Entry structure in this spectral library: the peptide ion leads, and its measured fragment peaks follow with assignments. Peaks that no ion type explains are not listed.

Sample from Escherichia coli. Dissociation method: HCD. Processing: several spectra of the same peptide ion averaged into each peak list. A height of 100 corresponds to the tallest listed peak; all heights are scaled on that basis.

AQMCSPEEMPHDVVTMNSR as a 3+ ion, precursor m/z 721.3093
157.10 3 internal-SP-CO
172.11 4 a2
175.12 16 y1
183.08 40 b2-NH3
185.09 5 internal-SP
199.11 5 internal-PE-CO
200.10 92 b2
201.12 6 internal-VT
227.10 20 internal-PE
235.06 6 internal-MC
235.12 10 internal-PH
253.09 4 internal-HD
322.09 4 internal-MCS
331.14 7 b3
350.15 7 internal-PHD
356.15 42 internal-PEE
376.19 4 y3
443.18 10 internal-SPEE
507.23 6 y4
529.76 18 y9²⁺
578.28 26 y10²⁺
608.28 21 y5
643.80 5 y11²⁺
707.35 22 y6
708.34 11 y6 M+1
806.42 23 y7
821.37 26 y14²⁺
864.89 8 y15²⁺
921.45 29 y8
1058.51 13 y9
1155.56 100 y10
1286.60 15 y11
Chance of being right: 99%

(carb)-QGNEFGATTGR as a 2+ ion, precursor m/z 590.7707
101.07 19 imm(Q)
120.08 22 imm(F)
129.07 11 internal-GA
144.08 31 a1
158.09 4 y1-NH3
172.07 54 b1
175.12 16 y1
212.07 6 b2-NH3
226.08 2 internal-NE-H2O
229.09 6 b2
232.14 11 y2
244.09 6 internal-NE
283.10 10 internal-GNE-H2O
301.11 6 internal-GNE
316.16 4 y3-NH3
326.11 21 b3-NH3
333.19 14 y3
417.21 12 y4-NH3
434.24 24 y4
455.15 17 b4-NH3
472.18 11 b4
505.27 17 y5
544.28 4 y6-H2O
562.29 100 y6
692.33 2 y7-NH3
709.36 70 y7
820.39 5 y8-H2O
838.40 20 y8
952.45 7 y9
992.45 11 y10-NH3
1009.47 68 y10
Chance of being right: 99%

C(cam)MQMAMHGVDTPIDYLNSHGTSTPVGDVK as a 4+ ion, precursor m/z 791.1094
246.18 57 y2
290.14 12 internal-TST
326.17 28 internal-PID
369.18 24 internal-PVGD
371.19 9 internal-VGDV
418.23 19 y4
489.24 9 internal-PIDY
549.28 10 y11²⁺
614.35 46 y6
633.99 31 y18³⁺
649.82 15 y13²⁺
706.37 20 y14²⁺
787.89 39 y15²⁺
802.43 14 y8
836.40 11 y16-H2O²⁺
836.90 15 y16-NH3²⁺
845.41 100 y16²⁺
901.95 37 y17²⁺
950.48 56 y18²⁺
960.50 49 y10
1097.56 18 y11
1184.59 14 y12
1298.64 14 y13
Chance of being right: 99%

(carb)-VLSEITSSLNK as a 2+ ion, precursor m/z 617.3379
102.06 4 imm(E)
115.09 100 a1
129.10 16 y1-H2O
130.09 5 y1-NH3
143.08 97 b1
147.11 11 y1
173.13 6 internal-LS-CO
183.11 6 internal-LS-H2O
189.09 6 internal-TS
199.07 7 internal-SE-H2O
201.12 9 internal-LS
215.14 6 internal-IT
217.08 14 internal-SE
228.13 5 internal-LN
228.17 5 a2
256.17 64 b2
261.16 31 y2
312.15 19 internal-LSE-H2O
330.17 13 internal-LSE
343.20 11 b3
374.24 13 y3
431.21 6 internal-SEIT
443.25 3 internal-LSEI
454.23 24 b4-H2O
461.27 20 y4
472.24 9 b4
548.30 32 y5
585.33 5 b5
631.34 4 y6-H2O
649.35 64 y6
762.43 51 y7
873.46 4 y8-H2O
891.48 26 y8
960.49 8 y9-H2O
978.51 75 y9
1073.58 5 y10-H2O
1091.59 32 y10
Chance of being right: 99%

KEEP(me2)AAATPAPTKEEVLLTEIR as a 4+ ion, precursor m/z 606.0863
175.12 14 y1
230.15 5 a2
240.13 14 b2-H2O
288.20 28 y2
327.20 14 internal-PTK
399.23 13 y3-H2O
417.25 11 y3
456.24 6 internal-PTKE
518.29 52 y4
532.64 9 y14³⁺
585.29 7 internal-PTKEE
615.36 16 y10²⁺
631.38 53 y5
665.88 8 y11²⁺
684.36 14 internal-PTKEEV
705.41 10 y12-H2O²⁺
714.41 100 y12²⁺
744.46 39 y6
749.93 26 y13²⁺
798.45 64 y14²⁺
808.41 6 b8-H2O
843.53 17 y7
972.57 22 y8
1101.62 34 y9
1229.71 10 y10
1330.76 8 y11
1427.81 10 y12
Chance of being right: 99%